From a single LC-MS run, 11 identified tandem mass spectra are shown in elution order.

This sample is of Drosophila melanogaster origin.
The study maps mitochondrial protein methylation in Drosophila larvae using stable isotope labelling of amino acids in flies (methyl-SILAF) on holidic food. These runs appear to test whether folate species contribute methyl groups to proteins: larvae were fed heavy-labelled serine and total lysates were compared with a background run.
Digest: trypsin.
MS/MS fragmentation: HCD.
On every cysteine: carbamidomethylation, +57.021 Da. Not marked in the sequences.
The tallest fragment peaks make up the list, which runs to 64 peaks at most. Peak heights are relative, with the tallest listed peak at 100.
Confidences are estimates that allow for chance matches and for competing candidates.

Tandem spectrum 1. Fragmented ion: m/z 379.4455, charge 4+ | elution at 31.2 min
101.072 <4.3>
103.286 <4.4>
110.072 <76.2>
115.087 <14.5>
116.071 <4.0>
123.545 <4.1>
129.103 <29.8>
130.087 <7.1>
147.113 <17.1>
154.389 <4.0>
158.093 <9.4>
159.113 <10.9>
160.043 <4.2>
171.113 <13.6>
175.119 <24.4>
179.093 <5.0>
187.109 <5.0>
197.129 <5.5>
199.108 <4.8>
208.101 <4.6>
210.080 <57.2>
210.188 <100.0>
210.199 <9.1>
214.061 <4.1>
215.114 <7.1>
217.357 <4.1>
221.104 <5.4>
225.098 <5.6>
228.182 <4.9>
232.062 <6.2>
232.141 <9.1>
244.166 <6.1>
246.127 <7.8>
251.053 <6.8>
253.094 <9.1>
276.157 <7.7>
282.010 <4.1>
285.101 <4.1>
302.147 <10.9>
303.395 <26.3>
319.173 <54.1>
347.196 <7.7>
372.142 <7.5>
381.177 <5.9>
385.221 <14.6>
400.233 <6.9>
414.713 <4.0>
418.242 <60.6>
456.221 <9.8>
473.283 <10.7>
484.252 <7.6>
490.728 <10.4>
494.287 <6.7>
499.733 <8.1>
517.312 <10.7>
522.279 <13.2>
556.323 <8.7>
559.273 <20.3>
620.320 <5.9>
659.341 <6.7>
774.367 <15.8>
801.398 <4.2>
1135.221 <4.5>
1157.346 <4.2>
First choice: RVEHHDHSVVSGR
Probability correct: 0.99
Alternatives: none found
Molecular formula: C62H99N25O20 | Precursor error: +2.0 ppm | Cleavages seen: 10 of 12
Fragment matches:
- 175.119: y1
- 232.141: y2
- 319.173: y3
- 418.242: y4
- 517.312: y5
- 385.221: b3
- 522.279: b4
- 659.341: b5
- 774.367: b6
- 456.221: b7²⁺
- 499.733: b8²⁺
- 158.093: y1-NH3
- 215.114: y2-NH3
- 302.147: y3-NH3
- 400.233: y4-H2O
- 490.728: b8-H2O²⁺
- 228.182: a2
- 494.287: a4
- 159.113: int(SV-CO)
- 187.109: int(SV)
- 225.098: int(HS)
- 253.094: int(HD)
- 110.072: Imm-H

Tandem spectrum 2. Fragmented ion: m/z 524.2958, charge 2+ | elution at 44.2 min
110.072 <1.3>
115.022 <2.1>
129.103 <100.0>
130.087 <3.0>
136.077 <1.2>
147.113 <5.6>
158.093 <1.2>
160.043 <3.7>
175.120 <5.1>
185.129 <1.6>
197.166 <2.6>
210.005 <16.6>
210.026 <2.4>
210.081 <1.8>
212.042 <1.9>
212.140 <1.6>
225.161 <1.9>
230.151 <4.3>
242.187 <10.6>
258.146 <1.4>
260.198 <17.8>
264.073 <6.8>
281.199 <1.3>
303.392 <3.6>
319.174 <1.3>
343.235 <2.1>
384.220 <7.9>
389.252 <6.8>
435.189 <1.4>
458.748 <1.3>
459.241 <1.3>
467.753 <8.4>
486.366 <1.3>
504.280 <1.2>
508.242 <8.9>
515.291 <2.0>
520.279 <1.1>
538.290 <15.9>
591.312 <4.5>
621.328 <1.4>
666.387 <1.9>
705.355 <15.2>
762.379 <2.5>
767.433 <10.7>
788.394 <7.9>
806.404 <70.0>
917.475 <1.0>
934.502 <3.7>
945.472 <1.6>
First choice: IKTNSDLTR
Probability correct: 0.99
Alternatives: none found
Molecular formula: C43H78N14O16 | Precursor error: +4.8 ppm | Cleavages seen: 7 of 8
Fragment matches:
- 175.120: y1
- 389.252: y3
- 504.280: y4
- 591.312: y5
- 705.355: y6
- 806.404: y7
- 934.502: y8
- 467.753: y8²⁺
- 242.187: b2
- 343.235: b3
- 158.093: y1-NH3
- 788.394: y7-H2O
- 917.475: y8-NH3
- 458.748: y8-H2O²⁺
- 459.241: y8-NH3²⁺
- 225.161: b2-NH3
- 515.291: precursor-H2O²⁺

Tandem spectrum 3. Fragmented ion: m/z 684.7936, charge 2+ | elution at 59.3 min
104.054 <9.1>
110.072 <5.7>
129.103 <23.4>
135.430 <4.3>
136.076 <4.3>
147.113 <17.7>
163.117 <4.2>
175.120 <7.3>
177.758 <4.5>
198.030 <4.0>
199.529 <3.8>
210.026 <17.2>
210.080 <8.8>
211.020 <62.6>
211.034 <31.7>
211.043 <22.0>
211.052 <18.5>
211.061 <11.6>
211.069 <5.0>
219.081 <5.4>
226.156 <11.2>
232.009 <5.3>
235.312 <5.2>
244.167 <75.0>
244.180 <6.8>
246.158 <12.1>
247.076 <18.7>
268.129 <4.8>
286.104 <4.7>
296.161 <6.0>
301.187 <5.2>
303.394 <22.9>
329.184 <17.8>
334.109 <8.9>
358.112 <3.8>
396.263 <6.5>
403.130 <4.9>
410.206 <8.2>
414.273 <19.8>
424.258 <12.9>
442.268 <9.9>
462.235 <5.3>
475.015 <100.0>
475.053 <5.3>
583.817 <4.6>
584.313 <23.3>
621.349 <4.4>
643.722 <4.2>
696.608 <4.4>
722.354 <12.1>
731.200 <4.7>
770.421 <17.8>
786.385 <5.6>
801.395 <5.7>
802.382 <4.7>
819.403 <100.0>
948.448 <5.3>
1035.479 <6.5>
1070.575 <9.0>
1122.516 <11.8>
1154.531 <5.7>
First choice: MDSSEPPYSEAR
Probability correct: 0.99
Alternatives: none found
Molecular formula: C56H85N15O23S | Precursor error: +4.6 ppm | Cleavages seen: 8 of 11 | Protein's organism: Drosophila melanogaster
Fragment matches:
- 175.120: y1
- 246.158: y2
- 462.235: y4
- 722.354: y6
- 819.403: y7
- 410.206: y7²⁺
- 948.448: y8
- 1035.479: y9
- 1122.516: y10
- 247.076: b2
- 334.109: b3
- 801.395: y7-H2O
- 802.382: y7-NH3
- 403.130: b4-H2O
- 219.081: a2
- 104.054: Imm-M
- 136.076: Imm-Y

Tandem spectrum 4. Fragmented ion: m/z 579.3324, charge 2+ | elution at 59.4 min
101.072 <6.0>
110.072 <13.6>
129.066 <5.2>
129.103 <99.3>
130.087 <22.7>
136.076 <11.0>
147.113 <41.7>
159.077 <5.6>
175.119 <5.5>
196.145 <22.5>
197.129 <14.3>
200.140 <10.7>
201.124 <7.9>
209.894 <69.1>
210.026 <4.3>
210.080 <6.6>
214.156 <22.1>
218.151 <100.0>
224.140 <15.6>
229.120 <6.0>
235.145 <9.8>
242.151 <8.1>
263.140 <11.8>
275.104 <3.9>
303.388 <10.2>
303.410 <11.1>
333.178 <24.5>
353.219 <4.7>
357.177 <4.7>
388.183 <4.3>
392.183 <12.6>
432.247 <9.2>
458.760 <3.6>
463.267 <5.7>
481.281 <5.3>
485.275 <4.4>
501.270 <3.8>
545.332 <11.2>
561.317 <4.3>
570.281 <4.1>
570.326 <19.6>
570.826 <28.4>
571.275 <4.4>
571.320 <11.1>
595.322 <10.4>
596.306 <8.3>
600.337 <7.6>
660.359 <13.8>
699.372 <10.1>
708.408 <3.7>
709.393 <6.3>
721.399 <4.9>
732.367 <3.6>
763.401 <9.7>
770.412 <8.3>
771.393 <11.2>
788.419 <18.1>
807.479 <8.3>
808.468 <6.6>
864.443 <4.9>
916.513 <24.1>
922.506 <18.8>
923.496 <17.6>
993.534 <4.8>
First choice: QLKQDLVDAK
Probability correct: 0.99
Alternatives: none found
Molecular formula: C50H88N14O17 | Precursor error: +4.4 ppm | Cleavages seen: 8 of 9 | Protein's organism: Drosophila melanogaster
Fragment matches:
- 147.113: y1
- 218.151: y2
- 333.178: y3
- 432.247: y4
- 545.332: y5
- 660.359: y6
- 788.419: y7
- 916.513: y8
- 458.760: y8²⁺
- 242.151: b2
- 129.103: y1-H2O
- 130.087: y1-NH3
- 200.140: y2-H2O
- 201.124: y2-NH3
- 770.412: y7-H2O
- 771.393: y7-NH3
- 224.140: b2-H2O
- 353.219: b3-NH3
- 481.281: b4-NH3
- 595.322: b5-H2O
- 596.306: b5-NH3
- 708.408: b6-H2O
- 709.393: b6-NH3
- 807.479: b7-H2O
- 922.506: b8-H2O
- 993.534: b9-H2O
- 101.072: a1
- 214.156: a2
- 570.326: precursor-H2O²⁺
- 229.120: int(DL)
- 357.177: int(QDL)
- 485.275: int(LKQD)

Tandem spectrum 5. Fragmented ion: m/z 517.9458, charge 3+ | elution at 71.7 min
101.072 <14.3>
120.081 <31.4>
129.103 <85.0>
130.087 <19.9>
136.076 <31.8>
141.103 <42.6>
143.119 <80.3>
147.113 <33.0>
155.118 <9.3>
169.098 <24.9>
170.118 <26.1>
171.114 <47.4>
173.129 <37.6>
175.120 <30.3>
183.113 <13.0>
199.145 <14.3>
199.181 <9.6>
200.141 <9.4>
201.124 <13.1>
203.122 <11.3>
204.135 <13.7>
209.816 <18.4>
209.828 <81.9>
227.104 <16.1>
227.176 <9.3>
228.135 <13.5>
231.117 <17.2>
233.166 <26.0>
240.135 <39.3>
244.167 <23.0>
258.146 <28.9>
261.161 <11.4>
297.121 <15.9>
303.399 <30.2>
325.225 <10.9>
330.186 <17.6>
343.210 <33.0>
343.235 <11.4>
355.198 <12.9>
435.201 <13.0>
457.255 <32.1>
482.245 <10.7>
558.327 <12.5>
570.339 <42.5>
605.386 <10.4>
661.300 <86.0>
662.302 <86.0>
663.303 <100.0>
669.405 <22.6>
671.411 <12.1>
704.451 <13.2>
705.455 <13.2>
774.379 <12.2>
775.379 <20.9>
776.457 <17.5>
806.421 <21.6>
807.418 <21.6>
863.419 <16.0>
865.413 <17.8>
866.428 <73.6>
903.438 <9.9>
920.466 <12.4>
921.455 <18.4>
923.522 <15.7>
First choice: EGQDPEKVVLNPAR
Probability correct: 0.90
Alternatives: none found
Molecular formula: C66H110N20O23 | Precursor error: +6.6 ppm | Cleavages seen: 5 of 13 | Protein's organism: Drosophila melanogaster
Fragment matches:
- 175.120: y1
- 343.210: y3
- 457.255: y4
- 570.339: y5
- 669.405: y6
- 297.121: b3-H2O
- 865.413: b8-H2O
- 101.072: Imm-Q

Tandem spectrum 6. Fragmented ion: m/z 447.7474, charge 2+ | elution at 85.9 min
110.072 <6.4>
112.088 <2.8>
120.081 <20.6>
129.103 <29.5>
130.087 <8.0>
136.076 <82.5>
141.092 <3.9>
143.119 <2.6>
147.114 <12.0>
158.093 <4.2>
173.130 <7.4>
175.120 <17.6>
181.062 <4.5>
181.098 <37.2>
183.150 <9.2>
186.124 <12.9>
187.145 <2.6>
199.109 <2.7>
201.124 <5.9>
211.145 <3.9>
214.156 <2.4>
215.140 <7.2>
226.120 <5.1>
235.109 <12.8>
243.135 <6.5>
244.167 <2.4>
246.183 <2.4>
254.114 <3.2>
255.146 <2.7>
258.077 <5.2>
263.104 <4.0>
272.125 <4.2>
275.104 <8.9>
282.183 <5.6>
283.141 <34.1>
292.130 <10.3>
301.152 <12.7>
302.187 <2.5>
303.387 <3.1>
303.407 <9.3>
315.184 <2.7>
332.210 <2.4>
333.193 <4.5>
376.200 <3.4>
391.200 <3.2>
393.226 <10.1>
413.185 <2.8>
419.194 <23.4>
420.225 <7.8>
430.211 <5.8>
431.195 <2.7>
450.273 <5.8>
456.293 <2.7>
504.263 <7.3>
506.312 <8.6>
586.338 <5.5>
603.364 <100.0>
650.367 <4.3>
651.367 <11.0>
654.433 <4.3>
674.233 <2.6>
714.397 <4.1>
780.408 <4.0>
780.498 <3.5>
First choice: YQPLAFR
Probability correct: 0.95
Alternatives: none found
Molecular formula: C43H63N11O10 | Precursor error: +4.8 ppm | Cleavages seen: 4 of 6
Fragment matches:
- 175.120: y1
- 393.226: y3
- 506.312: y4
- 603.364: y5
- 302.187: y5²⁺
- 292.130: b2
- 158.093: y1-NH3
- 376.200: y3-NH3
- 586.338: y5-NH3
- 714.397: y6-NH3
- 275.104: b2-NH3
- 183.150: int(PL-CO)
- 211.145: int(PL)
- 226.120: int(QP)
- 282.183: int(PLA)
- 112.088: Imm-R-NH3
- 120.081: Imm-F
- 136.076: Imm-Y

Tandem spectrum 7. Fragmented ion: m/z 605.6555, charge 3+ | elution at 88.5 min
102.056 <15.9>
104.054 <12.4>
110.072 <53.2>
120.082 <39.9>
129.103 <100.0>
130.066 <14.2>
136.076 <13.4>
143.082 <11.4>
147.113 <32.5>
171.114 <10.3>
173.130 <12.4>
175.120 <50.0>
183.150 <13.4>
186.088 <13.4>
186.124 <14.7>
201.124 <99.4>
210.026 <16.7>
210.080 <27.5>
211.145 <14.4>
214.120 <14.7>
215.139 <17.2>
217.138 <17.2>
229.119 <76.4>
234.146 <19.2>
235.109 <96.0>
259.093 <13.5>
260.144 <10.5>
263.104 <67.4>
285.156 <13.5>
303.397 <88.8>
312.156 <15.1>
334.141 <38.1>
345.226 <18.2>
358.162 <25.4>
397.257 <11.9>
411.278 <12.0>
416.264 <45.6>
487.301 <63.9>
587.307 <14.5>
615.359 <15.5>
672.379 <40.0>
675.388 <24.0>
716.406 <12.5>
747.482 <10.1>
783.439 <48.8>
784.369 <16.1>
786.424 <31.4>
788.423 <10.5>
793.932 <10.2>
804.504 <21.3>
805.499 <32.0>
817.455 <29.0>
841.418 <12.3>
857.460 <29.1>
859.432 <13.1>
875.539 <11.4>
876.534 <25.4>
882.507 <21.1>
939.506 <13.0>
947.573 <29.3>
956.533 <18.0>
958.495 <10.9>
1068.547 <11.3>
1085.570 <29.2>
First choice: VEEIMKEVANGQAAAVR
Probability correct: 0.99
Alternatives: none found
Molecular formula: C76H131N23O26S | Precursor error: +5.0 ppm | Cleavages seen: 12 of 16 | Protein's organism: Drosophila melanogaster
Fragment matches:
- 175.120: y1
- 345.226: y3
- 416.264: y4
- 487.301: y5
- 615.359: y6
- 672.379: y7
- 786.424: y8
- 857.460: y9
- 956.533: y10
- 1085.570: y11
- 229.119: b2
- 358.162: b3
- 859.432: b7
- 958.495: b8
- 939.506: y10-NH3
- 1068.547: y11-NH3
- 841.418: b7-H2O
- 201.124: a2
- 214.120: int(AAA)
- 285.156: int(VAN)
- 102.056: Imm-E
- 104.054: Imm-M

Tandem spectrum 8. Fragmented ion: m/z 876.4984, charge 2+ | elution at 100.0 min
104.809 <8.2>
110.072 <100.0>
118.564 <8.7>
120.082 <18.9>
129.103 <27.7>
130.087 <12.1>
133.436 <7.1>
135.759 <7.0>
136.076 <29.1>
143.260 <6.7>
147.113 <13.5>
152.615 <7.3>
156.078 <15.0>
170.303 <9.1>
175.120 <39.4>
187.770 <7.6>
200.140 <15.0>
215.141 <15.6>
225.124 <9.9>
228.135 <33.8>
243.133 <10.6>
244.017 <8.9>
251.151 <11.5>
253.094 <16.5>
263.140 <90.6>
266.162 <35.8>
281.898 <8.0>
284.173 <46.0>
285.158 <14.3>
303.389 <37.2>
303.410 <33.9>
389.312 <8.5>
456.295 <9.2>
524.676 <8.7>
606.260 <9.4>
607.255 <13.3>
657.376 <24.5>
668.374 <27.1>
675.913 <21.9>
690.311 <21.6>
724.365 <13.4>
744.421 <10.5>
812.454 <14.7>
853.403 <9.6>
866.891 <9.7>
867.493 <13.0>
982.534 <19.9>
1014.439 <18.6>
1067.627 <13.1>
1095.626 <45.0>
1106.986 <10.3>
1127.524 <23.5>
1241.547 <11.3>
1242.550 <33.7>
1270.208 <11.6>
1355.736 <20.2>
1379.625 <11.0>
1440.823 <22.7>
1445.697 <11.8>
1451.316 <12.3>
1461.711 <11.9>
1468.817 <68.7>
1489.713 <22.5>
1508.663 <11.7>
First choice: VLSRPDSLNLPYLHK
Probability correct: 0.99
Alternatives: none found
Molecular formula: C80H130N22O22 | Precursor error: +5.3 ppm | Cleavages seen: 7 of 14 | Protein's organism: Drosophila melanogaster
Fragment matches:
- 147.113: y1
- 284.173: y2
- 657.376: y5
- 456.295: b4
- 668.374: b6
- 982.534: b9
- 1095.626: b10
- 1355.736: b12
- 1468.817: b13
- 129.103: y1-H2O
- 130.087: y1-NH3
- 266.162: y2-H2O
- 1067.627: a10
- 1440.823: a13
- 867.493: precursor-H2O²⁺
- 110.072: Imm-H
- 136.076: Imm-Y

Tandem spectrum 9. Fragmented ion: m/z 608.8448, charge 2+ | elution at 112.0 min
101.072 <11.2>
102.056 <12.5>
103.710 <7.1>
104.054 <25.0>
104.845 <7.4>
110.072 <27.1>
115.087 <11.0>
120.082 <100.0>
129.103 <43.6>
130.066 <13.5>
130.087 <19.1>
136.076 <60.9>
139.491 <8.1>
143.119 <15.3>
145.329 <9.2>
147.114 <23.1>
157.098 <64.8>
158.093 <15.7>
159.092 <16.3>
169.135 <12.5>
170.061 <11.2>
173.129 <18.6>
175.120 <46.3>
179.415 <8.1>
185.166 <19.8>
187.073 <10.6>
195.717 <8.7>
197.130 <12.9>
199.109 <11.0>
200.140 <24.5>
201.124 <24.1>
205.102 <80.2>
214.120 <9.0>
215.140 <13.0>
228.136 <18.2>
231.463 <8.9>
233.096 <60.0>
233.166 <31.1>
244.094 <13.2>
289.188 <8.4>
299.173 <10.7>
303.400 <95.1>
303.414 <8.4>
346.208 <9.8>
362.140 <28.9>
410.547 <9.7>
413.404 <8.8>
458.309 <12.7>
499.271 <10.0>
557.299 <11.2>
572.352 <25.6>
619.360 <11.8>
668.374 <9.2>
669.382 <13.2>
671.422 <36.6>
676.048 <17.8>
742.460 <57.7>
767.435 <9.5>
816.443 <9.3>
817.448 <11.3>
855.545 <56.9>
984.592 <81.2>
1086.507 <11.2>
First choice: TMELAVNVLAR
Probability correct: 0.99
Alternatives: none found
Molecular formula: C52H93N15O16S | Precursor error: +8.6 ppm | Cleavages seen: 7 of 10 | Protein's organism: Drosophila melanogaster
Fragment matches:
- 175.120: y1
- 458.309: y4
- 572.352: y5
- 671.422: y6
- 742.460: y7
- 855.545: y8
- 984.592: y9
- 233.096: b2
- 362.140: b3
- 158.093: y1-NH3
- 205.102: a2
- 102.056: Imm-E
- 104.054: Imm-M

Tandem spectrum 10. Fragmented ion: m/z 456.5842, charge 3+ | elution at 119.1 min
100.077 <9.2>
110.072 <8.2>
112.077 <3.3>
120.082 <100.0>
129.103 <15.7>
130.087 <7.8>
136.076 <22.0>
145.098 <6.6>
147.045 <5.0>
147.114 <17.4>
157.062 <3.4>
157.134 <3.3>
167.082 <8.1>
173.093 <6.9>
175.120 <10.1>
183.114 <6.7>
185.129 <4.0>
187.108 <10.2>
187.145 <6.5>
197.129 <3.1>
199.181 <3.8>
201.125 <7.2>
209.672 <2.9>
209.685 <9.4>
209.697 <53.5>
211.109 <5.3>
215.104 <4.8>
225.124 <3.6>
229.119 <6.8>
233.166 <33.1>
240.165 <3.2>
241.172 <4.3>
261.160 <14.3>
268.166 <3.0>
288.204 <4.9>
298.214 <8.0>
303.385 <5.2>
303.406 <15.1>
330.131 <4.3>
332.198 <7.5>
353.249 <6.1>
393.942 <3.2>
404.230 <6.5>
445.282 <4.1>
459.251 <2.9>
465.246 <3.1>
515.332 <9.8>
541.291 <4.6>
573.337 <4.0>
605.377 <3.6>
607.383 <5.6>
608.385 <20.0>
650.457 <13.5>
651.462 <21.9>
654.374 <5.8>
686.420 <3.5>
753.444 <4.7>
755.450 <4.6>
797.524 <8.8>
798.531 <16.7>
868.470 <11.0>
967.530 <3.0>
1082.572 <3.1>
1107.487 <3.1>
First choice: ATLDVDVLHWAK
Probability correct: 0.99
Alternatives: none found
Molecular formula: C63H98N16O18 | Precursor error: +4.6 ppm | Cleavages seen: 8 of 11
Fragment matches:
- 147.114: y1
- 404.230: y3
- 541.291: y4
- 654.374: y5
- 753.444: y6
- 868.470: y7
- 1082.572: y9
- 173.093: b2
- 129.103: y1-H2O
- 130.087: y1-NH3
- 201.125: y2-NH3
- 268.166: b3-H2O
- 145.098: a2
- 110.072: Imm-H

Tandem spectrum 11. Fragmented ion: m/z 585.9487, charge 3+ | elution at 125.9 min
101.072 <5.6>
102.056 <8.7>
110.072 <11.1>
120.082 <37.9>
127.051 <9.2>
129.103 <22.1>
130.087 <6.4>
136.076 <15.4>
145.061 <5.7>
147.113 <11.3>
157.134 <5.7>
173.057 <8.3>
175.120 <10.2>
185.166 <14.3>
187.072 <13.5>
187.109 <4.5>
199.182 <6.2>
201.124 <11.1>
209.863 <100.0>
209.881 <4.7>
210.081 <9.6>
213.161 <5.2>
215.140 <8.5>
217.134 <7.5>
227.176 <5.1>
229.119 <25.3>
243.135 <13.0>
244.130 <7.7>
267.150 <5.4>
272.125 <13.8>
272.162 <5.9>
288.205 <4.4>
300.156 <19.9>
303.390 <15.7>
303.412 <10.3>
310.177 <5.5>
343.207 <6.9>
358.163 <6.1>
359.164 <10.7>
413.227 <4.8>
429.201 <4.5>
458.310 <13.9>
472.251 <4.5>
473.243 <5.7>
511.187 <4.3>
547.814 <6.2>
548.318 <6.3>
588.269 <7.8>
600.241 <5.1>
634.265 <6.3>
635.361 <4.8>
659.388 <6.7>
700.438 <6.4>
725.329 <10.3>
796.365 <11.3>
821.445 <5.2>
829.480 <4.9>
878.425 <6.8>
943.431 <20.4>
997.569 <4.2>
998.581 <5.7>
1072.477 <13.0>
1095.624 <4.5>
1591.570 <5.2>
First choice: GDVIDALEFAHDYYK
Probability correct: 0.99
Alternatives: none found
Molecular formula: C81H114N18O26 | Precursor error: +5.2 ppm | Cleavages seen: 10 of 14 | Protein's organism: Drosophila melanogaster
Fragment matches:
- 147.113: y1
- 310.177: y2
- 473.243: y3
- 588.269: y4
- 725.329: y5
- 796.365: y6
- 943.431: y7
- 1072.477: y8
- 173.057: b2
- 272.125: b3
- 129.103: y1-H2O
- 130.087: y1-NH3
- 145.061: a2
- 244.130: a3
- 300.156: int(IDA)
- 429.201: int(DALE)
- 102.056: Imm-E
- 110.072: Imm-H
- 120.082: Imm-F
- 136.076: Imm-Y